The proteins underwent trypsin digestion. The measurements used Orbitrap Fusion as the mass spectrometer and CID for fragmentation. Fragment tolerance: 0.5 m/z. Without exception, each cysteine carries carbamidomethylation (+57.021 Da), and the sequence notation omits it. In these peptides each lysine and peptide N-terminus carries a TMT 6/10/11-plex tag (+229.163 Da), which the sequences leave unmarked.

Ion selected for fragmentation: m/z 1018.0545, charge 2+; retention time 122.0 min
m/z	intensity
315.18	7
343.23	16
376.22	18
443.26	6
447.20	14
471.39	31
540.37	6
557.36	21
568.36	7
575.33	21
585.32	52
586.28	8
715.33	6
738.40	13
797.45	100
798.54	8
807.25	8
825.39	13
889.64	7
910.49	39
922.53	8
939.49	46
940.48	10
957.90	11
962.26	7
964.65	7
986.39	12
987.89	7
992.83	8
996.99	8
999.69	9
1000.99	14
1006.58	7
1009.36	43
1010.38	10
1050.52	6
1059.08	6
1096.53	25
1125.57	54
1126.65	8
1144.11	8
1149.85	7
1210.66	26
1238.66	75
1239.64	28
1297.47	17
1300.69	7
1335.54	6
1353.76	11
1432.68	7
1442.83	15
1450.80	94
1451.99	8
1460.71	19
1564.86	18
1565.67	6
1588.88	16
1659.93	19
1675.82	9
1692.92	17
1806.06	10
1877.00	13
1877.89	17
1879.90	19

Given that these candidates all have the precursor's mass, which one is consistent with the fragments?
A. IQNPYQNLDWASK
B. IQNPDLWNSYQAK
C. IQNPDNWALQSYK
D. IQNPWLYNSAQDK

B
Looking at matched b and y ions, we get 9 for A, 23 for B, 11 for C and 9 for D.

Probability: 0.99
Explained peaks:
m/z 797.45: b5
m/z 1450.80: y10
m/z 1238.66: y8
m/z 1125.57: y7
m/z 585.32: b3
m/z 939.49: y6
m/z 1009.36: parent-H2O^2
m/z 910.49: b6
m/z 471.39: b2
m/z 1239.64: y8+i
m/z 1210.66: b8
m/z 1096.53: b7
m/z 557.36: a3 or y3-H2O
m/z 575.33: y3
m/z 1460.71: b10
m/z 1659.93: b12
m/z 1564.86: y11
m/z 376.22: y1
m/z 1692.92: y12
m/z 343.23: b1
m/z 1588.88: b11
m/z 1442.83: b10-H2O
m/z 447.20: y2
m/z 825.39: y5
m/z 738.40: y4
m/z 1353.76: y9
m/z 940.48: y6+i
m/z 1675.82: y12-NH3
m/z 1451.99: y10+i
m/z 586.28: b3+i
m/z 798.54: b5+i
m/z 1126.65: y7+i
m/z 922.53: y6-NH3
m/z 315.18: a1
m/z 568.36: b3-NH3
m/z 443.26: a2
m/z 1565.67: y11+i
m/z 1335.54: y9-H2O